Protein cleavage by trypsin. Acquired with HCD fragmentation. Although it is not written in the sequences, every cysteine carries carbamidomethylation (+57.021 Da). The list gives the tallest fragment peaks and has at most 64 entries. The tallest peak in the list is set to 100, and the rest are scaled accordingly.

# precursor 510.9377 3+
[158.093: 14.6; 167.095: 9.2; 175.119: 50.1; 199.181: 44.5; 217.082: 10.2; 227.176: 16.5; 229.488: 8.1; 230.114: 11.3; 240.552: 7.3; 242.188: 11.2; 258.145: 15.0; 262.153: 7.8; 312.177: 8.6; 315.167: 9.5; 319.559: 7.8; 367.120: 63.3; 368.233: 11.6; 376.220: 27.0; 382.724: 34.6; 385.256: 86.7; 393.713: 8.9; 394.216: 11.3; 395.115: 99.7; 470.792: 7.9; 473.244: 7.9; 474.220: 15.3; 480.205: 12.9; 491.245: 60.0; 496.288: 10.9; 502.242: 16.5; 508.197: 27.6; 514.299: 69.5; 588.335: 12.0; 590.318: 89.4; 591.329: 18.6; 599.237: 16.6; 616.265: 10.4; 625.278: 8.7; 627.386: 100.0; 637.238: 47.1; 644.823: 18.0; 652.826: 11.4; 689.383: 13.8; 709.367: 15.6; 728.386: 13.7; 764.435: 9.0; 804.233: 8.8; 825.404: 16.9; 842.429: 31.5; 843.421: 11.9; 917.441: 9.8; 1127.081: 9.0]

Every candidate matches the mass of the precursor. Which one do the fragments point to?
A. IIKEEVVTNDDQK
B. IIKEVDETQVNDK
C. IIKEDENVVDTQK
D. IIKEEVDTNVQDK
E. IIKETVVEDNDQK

Best fit: C
Matches (b and y ions) = 3 for A, 3 for B, 9 for C, 3 for D and 3 for E.

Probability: 0.90
Annotation: 590.318 [y5+]; 491.245 [y4+]; 199.181 [a2+]; 842.429 [b7+]; 376.220 [y3+]; 825.404 [b7-NH3+]; 227.176 [b2+]; 709.367 [y12++]; 474.220 [y4-NH3+]; 258.145 [y2-NH3+]; 689.383 [y6+]; 728.386 [b6+]; 652.826 [y11++]; 473.244 [y4-H2O+]